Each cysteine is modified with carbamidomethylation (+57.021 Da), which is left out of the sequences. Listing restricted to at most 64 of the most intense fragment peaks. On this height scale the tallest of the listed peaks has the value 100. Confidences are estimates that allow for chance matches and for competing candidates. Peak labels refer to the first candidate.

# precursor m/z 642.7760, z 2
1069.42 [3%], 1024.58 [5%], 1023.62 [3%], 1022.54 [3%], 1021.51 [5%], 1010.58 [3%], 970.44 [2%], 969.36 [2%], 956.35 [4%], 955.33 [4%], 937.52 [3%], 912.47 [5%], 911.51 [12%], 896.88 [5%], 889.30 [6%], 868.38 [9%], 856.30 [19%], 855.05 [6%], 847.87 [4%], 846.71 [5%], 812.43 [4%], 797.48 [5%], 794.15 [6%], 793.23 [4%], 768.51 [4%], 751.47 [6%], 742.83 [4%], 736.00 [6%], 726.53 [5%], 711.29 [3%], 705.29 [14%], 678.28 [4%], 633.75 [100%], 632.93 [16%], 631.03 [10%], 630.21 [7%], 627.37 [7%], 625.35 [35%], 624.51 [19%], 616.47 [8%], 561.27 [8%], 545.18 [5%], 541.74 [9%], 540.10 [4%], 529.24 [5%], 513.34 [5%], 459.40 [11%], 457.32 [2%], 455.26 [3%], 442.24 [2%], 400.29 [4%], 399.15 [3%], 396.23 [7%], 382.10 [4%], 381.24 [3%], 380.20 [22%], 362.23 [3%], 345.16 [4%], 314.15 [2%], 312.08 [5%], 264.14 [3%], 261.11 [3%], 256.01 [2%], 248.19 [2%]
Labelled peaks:
459.40 → y3 +FMR[+6.0201]
705.29 → y5 +DM
868.38 → y6 +Y
1069.42 → y8 +NS
442.24 → y3-NH3
399.15 → b4-H2O
400.29 → b4-NH3
678.28 → b6-NH3
633.75 → precursor-H2O 2+
Assignment: QSNSYDMFMR[+6.0201]
Conf.: 0.99
Mods: a heavy SILAC label on R10; Elemental formula: C47[13C]6H79N15O18S2; Intensity explained: 30%; Protein match: Aspartate--tRNA ligase, cytoplasmic (DARS1, P14868); Protein positions: 412-421; Observed mass: 1283.537 Da

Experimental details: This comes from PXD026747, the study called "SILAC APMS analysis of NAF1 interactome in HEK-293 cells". The specimen is from Homo sapiens. Conditions of this sample: strain: Flp-In T-REx 293; material: cells; time: 3 h induction. The proteins were cleaved with trypsin. Acquisition instrument: LTQ Orbitrap Elite. The fragment scans are low resolution (about ±0.5 m/z).